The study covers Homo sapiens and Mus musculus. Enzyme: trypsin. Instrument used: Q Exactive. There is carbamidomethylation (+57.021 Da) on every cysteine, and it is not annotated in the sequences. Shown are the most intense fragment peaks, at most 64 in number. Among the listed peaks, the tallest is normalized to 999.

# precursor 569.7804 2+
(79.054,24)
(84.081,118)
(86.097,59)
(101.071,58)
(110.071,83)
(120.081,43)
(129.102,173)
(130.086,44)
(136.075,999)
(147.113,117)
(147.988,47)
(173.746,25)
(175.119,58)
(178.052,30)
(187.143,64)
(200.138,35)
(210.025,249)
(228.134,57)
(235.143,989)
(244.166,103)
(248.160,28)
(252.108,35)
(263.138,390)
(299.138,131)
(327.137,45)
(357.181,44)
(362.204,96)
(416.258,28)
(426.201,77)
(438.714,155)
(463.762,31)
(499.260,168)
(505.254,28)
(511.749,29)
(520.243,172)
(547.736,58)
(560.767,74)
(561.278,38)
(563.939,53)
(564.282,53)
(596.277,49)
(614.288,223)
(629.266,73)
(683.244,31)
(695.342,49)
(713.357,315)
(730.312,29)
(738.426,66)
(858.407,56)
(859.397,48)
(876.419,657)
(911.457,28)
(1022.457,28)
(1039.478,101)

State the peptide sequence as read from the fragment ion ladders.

The precursor m/z of 569.7804 at charge 2+ translates to a neutral mass of 1137.546 Da.

The y-ion series, read from the C-terminus, with a start of 19.018 (water plus a proton):
y1 147.113: +128.095 = K
y2 248.160: +101.047 = T
y3 362.204: +114.044 = N
y4 499.260: +137.056 = H
y5 614.288: +115.028 = D
y6 713.357: +99.069 = V
y7 876.419: +163.062 = Y
y8 1039.478: +163.059 = Y
From the last y ion up to MH+: 99.08 = V

b ladder, starting at 1.007 for a proton, read from the N-terminus:
b2 263.138: +262.131 = a gap that could be V + Y
b3 426.201: +163.063 = Y

The peptide VYYVDHNTK is the match, with a theoretical mass of 1137.545 Da.

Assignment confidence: 99%
Peak labels: 147.113 = y1, 248.160 = y2, 362.204 = y3, 499.260 = y4, 614.288 = y5, 713.357 = y6, 357.181 = y6^2, 876.419 = y7, 438.714 = y7^2, 1039.478 = y8, 520.243 = y8^2, 263.138 = b2, 426.201 = b3, 129.102 = y1-H2O, 130.086 = y1-NH3, 596.277 = y5-H2O, 299.138 = y5-NH3^2, 695.342 = y6-H2O, 858.407 = y7-H2O, 859.397 = y7-NH3, 1022.457 = y8-NH3, 235.143 = a2, 560.767 = precursor-H2O^2, 252.108 = int. HN, 84.081 = imm(K-NH3), 110.071 = imm(H), 136.075 = imm(Y)